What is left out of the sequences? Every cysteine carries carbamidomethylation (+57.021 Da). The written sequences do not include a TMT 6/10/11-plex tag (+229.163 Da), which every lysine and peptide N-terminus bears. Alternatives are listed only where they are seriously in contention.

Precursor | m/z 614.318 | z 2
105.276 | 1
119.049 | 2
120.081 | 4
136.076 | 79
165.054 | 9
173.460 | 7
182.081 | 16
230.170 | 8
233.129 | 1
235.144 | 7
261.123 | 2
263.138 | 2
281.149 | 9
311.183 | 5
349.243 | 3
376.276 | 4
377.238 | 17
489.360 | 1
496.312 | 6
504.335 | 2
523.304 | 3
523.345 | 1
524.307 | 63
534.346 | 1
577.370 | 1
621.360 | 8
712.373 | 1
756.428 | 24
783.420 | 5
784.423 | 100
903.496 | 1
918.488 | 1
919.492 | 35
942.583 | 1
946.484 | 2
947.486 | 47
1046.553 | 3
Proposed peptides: {"FFPYYVY": "high"}
PTMs: only the fixed ones
Theoretical neutral mass: 1226.6215 Da
Matched intensity: 89%
Bonds covered: 6 of 6
Protein's organism: Homo sapiens
Measured neutral mass: 1226.621 Da
Cleavage: one end was not made by the enzyme
Ion assignments:
| m/z | ion |
|---|---|
| 182.081 | y(1) |
| 281.149 | y(2) |
| 377.238 | b(1) |
| 524.307 | b(2) |
| 621.360 | b(3) |
| 784.423 | b(4) |
| 947.486 | b(5) |
| 1046.553 | b(6) |
| 263.138 | y(2)-H2O |
| 349.243 | a(1) |
| 496.312 | a(2) |
| 756.428 | a(4) |
| 919.492 | a(5) |
| 233.129 | internal PY-CO |
| 261.123 | internal PY |
| 120.081 | F immonium |
| 136.076 | Y immonium |
| 230.170 | whole tag |

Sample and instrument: Taxonomy: Homo sapiens. Digestion was done with trypsin. The spectra come from Orbitrap Fusion, and fragmentation was by HCD.